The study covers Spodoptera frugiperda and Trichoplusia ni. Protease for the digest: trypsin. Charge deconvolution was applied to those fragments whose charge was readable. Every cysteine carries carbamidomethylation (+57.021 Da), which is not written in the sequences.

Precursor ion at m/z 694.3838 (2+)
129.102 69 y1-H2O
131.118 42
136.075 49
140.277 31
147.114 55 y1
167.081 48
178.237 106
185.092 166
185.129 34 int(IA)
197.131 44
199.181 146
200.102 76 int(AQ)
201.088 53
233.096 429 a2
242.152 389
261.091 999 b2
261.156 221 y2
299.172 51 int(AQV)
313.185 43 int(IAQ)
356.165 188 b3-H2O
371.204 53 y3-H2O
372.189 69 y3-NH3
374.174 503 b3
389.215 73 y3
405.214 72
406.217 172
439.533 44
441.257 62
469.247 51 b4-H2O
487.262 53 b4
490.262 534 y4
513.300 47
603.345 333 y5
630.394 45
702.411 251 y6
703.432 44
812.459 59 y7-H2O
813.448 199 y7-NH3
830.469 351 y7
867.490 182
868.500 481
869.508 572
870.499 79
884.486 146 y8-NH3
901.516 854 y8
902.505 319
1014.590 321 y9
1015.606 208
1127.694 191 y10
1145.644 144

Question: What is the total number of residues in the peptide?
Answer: The peptide has 12 residues.

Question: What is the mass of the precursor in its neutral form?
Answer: That works out to 1386.753 Da: (m/z − 1.00728) × 2.

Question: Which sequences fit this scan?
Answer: EMLIAQVITQNK (prob. 99%)

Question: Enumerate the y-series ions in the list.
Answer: y1, y2, y3, y4, y5, y6, y7, y8, y9 and y10.

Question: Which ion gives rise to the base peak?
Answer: The ion at m/z 261.091 is b2, corresponding to the first 2 residues (EM), charge 1+.

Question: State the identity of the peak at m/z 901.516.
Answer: The ion y8 accounts for m/z 901.516: the last 8 residues (AQVITQNK), charge 1+.